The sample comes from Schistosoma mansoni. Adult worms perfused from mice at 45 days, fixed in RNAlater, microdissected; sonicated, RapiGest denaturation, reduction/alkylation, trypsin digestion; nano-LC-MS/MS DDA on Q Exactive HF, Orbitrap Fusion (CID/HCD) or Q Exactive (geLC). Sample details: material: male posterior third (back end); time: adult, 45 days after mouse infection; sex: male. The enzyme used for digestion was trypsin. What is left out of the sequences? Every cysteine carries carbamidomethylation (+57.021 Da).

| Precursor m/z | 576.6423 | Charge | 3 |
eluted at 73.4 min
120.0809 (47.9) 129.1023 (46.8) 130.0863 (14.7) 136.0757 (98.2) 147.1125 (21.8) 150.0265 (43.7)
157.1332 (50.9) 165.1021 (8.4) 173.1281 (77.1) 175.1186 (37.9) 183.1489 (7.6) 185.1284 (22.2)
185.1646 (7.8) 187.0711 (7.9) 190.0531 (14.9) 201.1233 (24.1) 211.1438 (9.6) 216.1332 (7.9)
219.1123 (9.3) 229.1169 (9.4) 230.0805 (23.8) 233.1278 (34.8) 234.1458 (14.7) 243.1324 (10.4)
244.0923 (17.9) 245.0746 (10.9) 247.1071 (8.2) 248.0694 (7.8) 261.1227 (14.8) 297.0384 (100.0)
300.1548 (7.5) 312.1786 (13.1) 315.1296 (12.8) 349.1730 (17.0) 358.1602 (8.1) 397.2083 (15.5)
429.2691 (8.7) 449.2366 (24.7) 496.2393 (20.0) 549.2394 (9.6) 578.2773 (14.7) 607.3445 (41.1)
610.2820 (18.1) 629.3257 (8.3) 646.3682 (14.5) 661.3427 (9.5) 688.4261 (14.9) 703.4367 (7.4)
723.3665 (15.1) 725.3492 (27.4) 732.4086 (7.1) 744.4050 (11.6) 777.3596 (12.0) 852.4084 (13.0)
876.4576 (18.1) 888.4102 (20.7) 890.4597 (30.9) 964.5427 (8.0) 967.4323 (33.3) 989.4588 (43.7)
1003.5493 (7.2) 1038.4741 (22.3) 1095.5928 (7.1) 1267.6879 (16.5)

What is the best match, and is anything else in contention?
SLPYATLTHHPLYSK
Conf.: 0.99

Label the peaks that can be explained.
y1-H2O	129.1023
y1-NH3	130.0863
Imm-Y	136.0757
y1	147.1125
a2	173.1281
b2	201.1233
y2-H2O	216.1332
y2	234.1458
y3	397.2083
y5	607.3445
y6	744.4050
y9	1095.5928
y11	1267.6879
Probable second peptide in the scan: YM(+15.99)DQAITYFEHHR/3 at m/z 576.26, with y1 175.1186, y2 312.1786, y3 449.2366, y4 578.2773, y5 725.3492, y6 888.4102, y7 989.4588